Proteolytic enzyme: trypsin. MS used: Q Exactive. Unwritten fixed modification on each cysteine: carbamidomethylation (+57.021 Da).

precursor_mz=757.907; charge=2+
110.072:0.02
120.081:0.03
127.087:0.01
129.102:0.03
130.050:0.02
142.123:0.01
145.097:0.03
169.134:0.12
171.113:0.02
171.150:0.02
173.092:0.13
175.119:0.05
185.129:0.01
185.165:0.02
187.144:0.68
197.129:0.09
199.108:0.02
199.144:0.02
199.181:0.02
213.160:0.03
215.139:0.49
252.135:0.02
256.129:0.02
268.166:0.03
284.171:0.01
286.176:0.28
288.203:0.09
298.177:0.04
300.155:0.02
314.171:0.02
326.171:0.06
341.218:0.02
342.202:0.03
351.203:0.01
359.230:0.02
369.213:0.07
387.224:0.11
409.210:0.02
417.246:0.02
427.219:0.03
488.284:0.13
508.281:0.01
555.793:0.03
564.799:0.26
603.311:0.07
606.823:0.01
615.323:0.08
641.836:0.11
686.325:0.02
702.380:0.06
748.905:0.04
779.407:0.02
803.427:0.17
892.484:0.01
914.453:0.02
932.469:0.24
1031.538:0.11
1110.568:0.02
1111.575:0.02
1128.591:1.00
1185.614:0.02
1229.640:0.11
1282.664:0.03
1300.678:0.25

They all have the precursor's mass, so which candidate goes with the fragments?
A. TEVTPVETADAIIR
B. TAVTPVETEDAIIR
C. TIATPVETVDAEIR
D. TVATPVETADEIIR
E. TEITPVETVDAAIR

TIATPVETVDAEIR, listed as C. b and y ions matched to peaks: 3 for A, 4 for B, 17 for C, 3 for D and 3 for E.

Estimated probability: 99%
Fragment annotation: {"175.119": "y1", "288.203": "y2", "417.246": "y3", "488.284": "y4", "603.311": "y5", "702.380": "y6", "803.427": "y7", "932.469": "y8", "1031.538": "y9", "1128.591": "y10", "564.799": "y10++", "1229.640": "y11", "615.323": "y11++", "1300.678": "y12", "215.139": "b2", "286.176": "b3", "387.224": "b4", "914.453": "y8-H2O", "1111.575": "y10-NH3", "555.793": "y10-H2O++", "1282.664": "y12-H2O", "641.836": "y12-H2O++", "197.129": "b2-H2O", "268.166": "b3-H2O", "369.213": "b4-H2O", "187.144": "a2", "359.230": "a4", "748.905": "precursor-H2O++", "145.097": "internal AT-CO", "171.113": "internal TP-CO", "173.092": "internal AT", "185.129": "internal IA", "199.108": "internal TP", "298.177": "internal TPV", "314.171": "internal AEI", "326.171": "internal PVE", "427.219": "internal TPVE"}